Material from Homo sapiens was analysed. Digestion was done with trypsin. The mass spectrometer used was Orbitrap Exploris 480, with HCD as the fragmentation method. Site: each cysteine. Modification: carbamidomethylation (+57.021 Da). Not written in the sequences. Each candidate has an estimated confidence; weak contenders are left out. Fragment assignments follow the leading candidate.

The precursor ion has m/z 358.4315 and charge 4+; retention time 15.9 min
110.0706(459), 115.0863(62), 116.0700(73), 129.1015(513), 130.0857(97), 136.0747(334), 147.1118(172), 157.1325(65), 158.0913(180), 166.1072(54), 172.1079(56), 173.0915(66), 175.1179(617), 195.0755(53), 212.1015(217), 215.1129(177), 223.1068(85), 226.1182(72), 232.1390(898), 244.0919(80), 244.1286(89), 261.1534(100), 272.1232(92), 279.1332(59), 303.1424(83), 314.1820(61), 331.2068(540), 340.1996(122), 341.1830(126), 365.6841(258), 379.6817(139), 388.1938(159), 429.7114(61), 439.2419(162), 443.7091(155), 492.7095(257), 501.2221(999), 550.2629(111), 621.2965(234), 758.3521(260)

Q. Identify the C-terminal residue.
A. Arginine, R.

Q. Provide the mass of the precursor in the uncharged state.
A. 1429.697 Da, calculated as (m/z − 1.00728) × 4.

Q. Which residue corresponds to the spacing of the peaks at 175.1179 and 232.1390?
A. The distance between the peaks is 57.0211, which fits the residue mass of glycine (G), 57.0215.

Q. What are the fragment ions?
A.
175.12	y1 +R
232.14	y2 +G
331.21	y3 +V
166.11	y3++
550.26	b4
621.30	b5 +A
758.35	b6 +H
379.68	b6++
443.71	b7++ +Q
501.22	b8++ +D
158.09	y1-NH3
215.11	y2-NH3
314.18	y3-NH3
303.14	b2-NH3
492.71	b8-NH3++
244.09	internal QD
110.07	H immonium
136.07	Y immonium

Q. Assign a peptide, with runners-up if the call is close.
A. YRTEAHQDVVGR
Reliability: very high
Other contenders: none close

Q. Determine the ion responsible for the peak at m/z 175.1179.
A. m/z 175.1179 represents y1, namely the last residue (R), charge 1+.

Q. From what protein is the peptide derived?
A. RNA cytidine acetyltransferase (NAT10, Q9H0A0), residues 171 to 182.